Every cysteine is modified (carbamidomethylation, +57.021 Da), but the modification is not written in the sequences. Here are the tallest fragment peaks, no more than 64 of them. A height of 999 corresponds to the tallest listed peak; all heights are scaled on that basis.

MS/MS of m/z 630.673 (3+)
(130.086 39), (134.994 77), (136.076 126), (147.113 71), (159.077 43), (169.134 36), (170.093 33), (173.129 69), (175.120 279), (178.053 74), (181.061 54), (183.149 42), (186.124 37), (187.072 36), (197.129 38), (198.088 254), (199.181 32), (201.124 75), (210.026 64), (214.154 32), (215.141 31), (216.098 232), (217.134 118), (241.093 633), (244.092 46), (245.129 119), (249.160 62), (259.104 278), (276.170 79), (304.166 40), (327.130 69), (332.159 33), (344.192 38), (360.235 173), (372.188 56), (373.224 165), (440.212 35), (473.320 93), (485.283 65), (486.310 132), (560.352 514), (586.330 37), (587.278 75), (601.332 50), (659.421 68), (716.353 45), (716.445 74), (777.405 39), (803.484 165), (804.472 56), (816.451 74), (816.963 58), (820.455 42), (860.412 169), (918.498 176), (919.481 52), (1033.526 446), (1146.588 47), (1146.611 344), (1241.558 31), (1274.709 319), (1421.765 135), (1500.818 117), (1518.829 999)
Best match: (+43.01)-SQIPFKIDDSGVSIGKR
Confidence in the match: very likely, 90%
Also possible: none close
Modifications: carbamylation on the N-terminus
Monoisotopic mass: 1889.0007 Da
Cleavages seen: 13 of 16
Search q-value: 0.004
Protein: Glycine--tRNA ligase 1, mitochondrial (GRS1, P38088)
Location: 596-612
Protein's organism: Saccharomyces cerevisiae
Measured neutral mass: 1888.997 Da
Order not fixed by the main ion series: S1-Q2, D9-S10, G15-K16
Peaks accounted for: 173.129 internal SI-CO, 175.120 y1, 186.124 internal GK, 201.124 internal SI, 217.134 internal PF-CO, 241.093 b2-H2O, 245.129 internal PF, 259.104 b2, 276.170 internal FK, 344.192 a3, 360.235 y3, 372.188 b3, 373.224 internal PFK, 473.320 y4, 486.310 internal IPFK, 560.352 y5, 601.332 internal PFKID, 659.421 y6, 716.445 y7, 918.498 y9, 1033.526 y10, 1146.611 y11, 1274.709 y12, 1421.765 y13, 1500.818 y14-H2O, 1518.829 y14

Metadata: Organisms in this study: Chlamydomonas reinhardtii and Saccharomyces cerevisiae. Sample details: material: cell lysate; medium: full medium with 2% glucose; extract: GFP-Trap co-immunoprecipitation, on-bead tryptic digest. For digestion, trypsin was used. The measurements were made on Q Exactive HF. Multiply charged fragments may be listed at their singly charged m/z, since the data were charge-deconvoluted.